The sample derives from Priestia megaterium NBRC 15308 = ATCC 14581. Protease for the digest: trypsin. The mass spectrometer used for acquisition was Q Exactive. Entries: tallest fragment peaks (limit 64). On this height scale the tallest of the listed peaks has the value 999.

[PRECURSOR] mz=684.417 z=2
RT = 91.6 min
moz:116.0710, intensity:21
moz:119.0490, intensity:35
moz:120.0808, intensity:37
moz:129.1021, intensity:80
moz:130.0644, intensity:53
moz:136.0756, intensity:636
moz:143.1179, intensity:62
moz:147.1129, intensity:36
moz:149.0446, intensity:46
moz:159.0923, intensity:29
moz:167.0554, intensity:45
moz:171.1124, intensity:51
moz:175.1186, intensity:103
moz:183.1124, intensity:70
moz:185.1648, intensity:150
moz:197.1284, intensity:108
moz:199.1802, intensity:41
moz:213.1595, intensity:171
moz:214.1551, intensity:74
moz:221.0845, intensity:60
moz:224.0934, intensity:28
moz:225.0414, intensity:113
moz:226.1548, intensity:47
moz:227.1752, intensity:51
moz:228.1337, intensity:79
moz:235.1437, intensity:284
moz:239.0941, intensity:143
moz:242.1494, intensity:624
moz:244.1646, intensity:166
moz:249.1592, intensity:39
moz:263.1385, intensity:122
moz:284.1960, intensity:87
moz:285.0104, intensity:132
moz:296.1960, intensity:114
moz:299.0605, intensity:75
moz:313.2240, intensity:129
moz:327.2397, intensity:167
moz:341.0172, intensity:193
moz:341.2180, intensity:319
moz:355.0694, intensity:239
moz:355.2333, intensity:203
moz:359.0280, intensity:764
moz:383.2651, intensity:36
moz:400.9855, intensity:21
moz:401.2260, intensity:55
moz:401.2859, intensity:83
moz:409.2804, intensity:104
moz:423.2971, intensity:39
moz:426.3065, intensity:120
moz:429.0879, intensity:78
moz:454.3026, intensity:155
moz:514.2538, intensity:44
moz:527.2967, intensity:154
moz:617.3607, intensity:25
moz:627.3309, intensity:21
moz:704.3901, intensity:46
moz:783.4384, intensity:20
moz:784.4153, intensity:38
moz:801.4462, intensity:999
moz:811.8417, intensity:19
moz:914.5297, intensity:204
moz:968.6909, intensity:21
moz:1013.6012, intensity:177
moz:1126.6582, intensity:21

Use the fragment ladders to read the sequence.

The precursor ion at m/z 684.417 carries charge 2+, so its neutral mass is 1366.819 Da.

y fragments, read from the C-terminus, starting with one water and one proton (19.018):
y1 175.1186: +156.1008 = R
y3 401.2859: +226.1673 = a gap consistent with L/I + L/I
y5 617.3607: +216.0748 = a gap that fits C + L/I, or D + T, or E + S (order open)
y6 704.3901: +87.0294 = S
y7 801.4462: +97.0561 = P
y8 914.5297: +113.0835 = L/I
y9 1013.6012: +99.0715 = V
From the last y ion up to MH+: 354.23 = an unassigned stretch

From the N-terminus, the b series, with one proton (1.007) as its origin:
b(n) 242.1494: +241.1421 = a gap that fits L/I + Q (order open)
b(n) 355.2333: +113.0839 = L/I
b(n) 454.3026: +99.0693 = V

Result: {241.1421}LVLPS{216.0748}{226.1673}R, incomplete where a mass is shown. L stands for leucine or isoleucine, which have the same mass.

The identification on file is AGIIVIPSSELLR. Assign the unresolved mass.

241.1421 = AGI (calculated 241.143)
216.0748 = SE (calculated 216.075)
226.1673 = LL (calculated 226.168)
Whole peptide: calculated 1366.818 Da, measured 1366.819.

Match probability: 0.99
Annotation:
y(1): 175.12
a(3): 214.16
b(3): 242.15
int. GII: 284.20
a(4): 327.24
b(4): 355.23
int. GIIV: 383.27
y(7)++: 401.23
y(3): 401.29
int. IVIP: 423.30
a(5): 426.31
b(5): 454.30
int. PSSEL: 514.25
y(5): 617.36
int. PSSELL: 627.33
y(6): 704.39
y(7)-H2O: 783.44
y(7)-NH3: 784.42
y(7): 801.45
y(8): 914.53
y(9): 1013.60